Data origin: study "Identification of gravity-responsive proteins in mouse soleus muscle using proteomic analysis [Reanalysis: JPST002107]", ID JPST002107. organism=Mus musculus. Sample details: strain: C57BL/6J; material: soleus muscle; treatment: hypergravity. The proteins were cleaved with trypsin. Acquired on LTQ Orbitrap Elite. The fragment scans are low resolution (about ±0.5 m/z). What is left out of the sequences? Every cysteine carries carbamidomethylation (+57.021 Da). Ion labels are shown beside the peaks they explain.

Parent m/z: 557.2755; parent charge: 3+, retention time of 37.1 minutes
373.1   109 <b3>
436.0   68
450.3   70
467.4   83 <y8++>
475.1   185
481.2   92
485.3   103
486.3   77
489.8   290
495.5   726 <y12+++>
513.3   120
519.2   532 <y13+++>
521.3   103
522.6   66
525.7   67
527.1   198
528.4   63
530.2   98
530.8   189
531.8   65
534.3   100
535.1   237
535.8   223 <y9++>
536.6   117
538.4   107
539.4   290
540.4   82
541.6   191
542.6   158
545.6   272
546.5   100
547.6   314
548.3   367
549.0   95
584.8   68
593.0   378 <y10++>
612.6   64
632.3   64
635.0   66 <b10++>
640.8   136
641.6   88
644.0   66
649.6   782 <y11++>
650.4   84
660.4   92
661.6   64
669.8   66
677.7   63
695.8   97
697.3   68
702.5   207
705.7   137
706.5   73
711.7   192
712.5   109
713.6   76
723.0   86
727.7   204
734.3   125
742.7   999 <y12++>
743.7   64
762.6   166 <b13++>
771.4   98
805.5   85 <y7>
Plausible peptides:
* DAWLNHKNECAAIK - 0.99
Modified residues: only the fixed ones; Theoretical neutral mass: 1668.8042 Da; Precursor error: +0.3 ppm; Intensity explained: 38%; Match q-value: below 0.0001; Protein's organism: Mus musculus; Order not shown by the fragments: N8-C10, A11-I13